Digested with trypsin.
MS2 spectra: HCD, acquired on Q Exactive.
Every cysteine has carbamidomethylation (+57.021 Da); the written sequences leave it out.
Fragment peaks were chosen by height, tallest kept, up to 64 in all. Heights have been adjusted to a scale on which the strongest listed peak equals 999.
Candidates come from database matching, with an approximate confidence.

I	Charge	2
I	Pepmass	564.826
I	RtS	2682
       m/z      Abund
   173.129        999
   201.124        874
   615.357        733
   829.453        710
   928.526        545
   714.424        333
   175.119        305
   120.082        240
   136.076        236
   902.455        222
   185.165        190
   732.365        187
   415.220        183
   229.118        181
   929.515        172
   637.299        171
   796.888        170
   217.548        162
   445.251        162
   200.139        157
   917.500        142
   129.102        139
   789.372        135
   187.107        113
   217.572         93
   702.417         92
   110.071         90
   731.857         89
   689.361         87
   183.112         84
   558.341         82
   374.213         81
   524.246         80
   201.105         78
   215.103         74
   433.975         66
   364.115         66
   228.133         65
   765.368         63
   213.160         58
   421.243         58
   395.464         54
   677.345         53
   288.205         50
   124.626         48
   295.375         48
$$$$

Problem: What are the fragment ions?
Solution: 173.129 (a2) | 175.119 (y1) | 183.112 (b2-H2O) | 185.165 (IV-CO internal) | 187.107 (VD-CO internal) | 201.124 (b2) | 213.160 (IV internal) | 215.103 (VD internal) | 374.213 (y3) | 415.220 (b4) | 445.251 (y4) | 558.341 (y5) | 615.357 (y6) | 714.424 (y7) | 829.453 (y8) | 928.526 (y9)

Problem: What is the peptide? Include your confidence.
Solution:
  SIVDVGLAQAR (confidence 99%)

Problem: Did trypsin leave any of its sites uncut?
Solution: No missed sites.

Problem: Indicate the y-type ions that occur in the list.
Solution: y1, y3, y4, y5, y6, y7, y8 and y9.